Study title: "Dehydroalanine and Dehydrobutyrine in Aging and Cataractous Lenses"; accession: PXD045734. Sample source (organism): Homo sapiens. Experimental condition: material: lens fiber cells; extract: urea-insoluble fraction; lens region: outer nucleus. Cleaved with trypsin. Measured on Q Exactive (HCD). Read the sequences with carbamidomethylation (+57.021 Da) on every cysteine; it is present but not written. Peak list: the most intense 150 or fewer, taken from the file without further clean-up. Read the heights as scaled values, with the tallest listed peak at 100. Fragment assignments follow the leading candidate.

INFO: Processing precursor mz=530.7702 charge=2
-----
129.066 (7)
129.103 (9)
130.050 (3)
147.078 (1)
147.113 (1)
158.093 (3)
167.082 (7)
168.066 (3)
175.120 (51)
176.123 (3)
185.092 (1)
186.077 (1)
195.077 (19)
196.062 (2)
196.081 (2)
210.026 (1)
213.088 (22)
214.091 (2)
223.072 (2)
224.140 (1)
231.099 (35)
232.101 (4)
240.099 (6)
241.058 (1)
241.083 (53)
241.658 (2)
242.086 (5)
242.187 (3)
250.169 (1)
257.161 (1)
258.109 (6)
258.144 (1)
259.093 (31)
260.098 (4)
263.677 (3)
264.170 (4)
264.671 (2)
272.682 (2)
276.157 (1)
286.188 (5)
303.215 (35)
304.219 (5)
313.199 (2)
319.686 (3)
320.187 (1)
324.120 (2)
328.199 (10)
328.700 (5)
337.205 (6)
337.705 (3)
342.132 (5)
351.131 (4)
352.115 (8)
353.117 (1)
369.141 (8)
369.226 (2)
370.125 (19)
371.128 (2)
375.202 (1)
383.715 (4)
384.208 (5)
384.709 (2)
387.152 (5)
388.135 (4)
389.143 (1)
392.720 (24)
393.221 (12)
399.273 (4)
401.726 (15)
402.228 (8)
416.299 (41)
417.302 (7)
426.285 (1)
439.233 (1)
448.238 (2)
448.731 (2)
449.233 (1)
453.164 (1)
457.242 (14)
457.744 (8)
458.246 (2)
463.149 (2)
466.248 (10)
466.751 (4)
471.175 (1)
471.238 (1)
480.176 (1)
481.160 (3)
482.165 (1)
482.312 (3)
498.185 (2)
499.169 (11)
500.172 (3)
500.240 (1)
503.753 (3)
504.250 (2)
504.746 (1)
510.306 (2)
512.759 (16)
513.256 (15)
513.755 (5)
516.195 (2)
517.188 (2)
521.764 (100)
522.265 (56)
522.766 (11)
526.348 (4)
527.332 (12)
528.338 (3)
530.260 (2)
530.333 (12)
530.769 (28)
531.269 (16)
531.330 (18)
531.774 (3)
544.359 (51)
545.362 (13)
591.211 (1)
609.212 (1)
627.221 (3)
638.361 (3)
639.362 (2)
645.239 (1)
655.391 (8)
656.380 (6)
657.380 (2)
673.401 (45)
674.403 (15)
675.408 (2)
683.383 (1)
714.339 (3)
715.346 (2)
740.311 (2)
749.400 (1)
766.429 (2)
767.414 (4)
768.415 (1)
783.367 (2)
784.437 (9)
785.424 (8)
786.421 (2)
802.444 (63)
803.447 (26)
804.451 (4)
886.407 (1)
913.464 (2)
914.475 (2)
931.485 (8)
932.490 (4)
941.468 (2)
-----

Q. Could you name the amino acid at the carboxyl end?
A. Residue: arginine (R).

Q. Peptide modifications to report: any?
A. No reportable modification.

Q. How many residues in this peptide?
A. Residue count: 8.

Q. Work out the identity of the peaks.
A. 175.120 [y1], 303.215 [y2], 416.299 [y3], 544.359 [y4], 272.682 [y4++], 673.401 [y5], 337.205 [y5++], 802.444 [y6], 401.726 [y6++], 931.485 [y7], 466.248 [y7++], 259.093 [b2], 388.135 [b3], 645.239 [b5], 158.093 [y1-NH3], 286.188 [y2-NH3], 399.273 [y3-NH3], 526.348 [y4-H2O], 527.332 [y4-NH3], 264.170 [y4-NH3++], 655.391 [y5-H2O], 656.380 [y5-NH3], 328.199 [y5-H2O++], 784.437 [y6-H2O], 785.424 [y6-NH3], 392.720 [y6-H2O++], 457.242 [y7-H2O++], 241.083 [b2-H2O], 370.125 [b3-H2O], 499.169 [b4-H2O], 740.311 [b6-H2O], 231.099 [a2], 521.764 [precursor-H2O++], 530.769 [precursor++], 240.099 [int EQ-H2O], 242.187 [int LK], 258.109 [int EQ], 369.141 [int EEQ-H2O], 387.152 [int EEQ], 500.240 [int EEQL], 516.195 [int EEEQ], 176.123 [y1 iso1], 232.101 [a2 iso1], 242.086 [b2-H2O iso1], 260.098 [b2 iso1], 264.671 [y4-NH3++ iso1], 304.219 [y2 iso1], 328.700 [y5-H2O++ iso1], 337.705 [y5++ iso1], 371.128 [b3-H2O iso1], 393.221 [y6-H2O++ iso1], 402.228 [y6++ iso1], 417.302 [y3 iso1], 457.744 [y7-H2O++ iso1], 458.246 [y7-H2O++ iso2], 466.751 [y7++ iso1], 500.172 [b4-H2O iso1], 522.265 [precursor-H2O++ iso1], 522.766 [precursor-H2O++ iso2], 528.338 [y4-NH3 iso1], 531.269 [precursor++ iso1], 531.774 [precursor++ iso2], 545.362 [y4 iso1], 657.380 [y5-NH3 iso1], 674.403 [y5 iso1], 675.408 [y5 iso2], 786.421 [y6-NH3 iso1], 803.447 [y6 iso1], 804.451 [y6 iso2], 932.490 [y7 iso1]

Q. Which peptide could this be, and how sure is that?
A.
- EEEEQLKR (99%)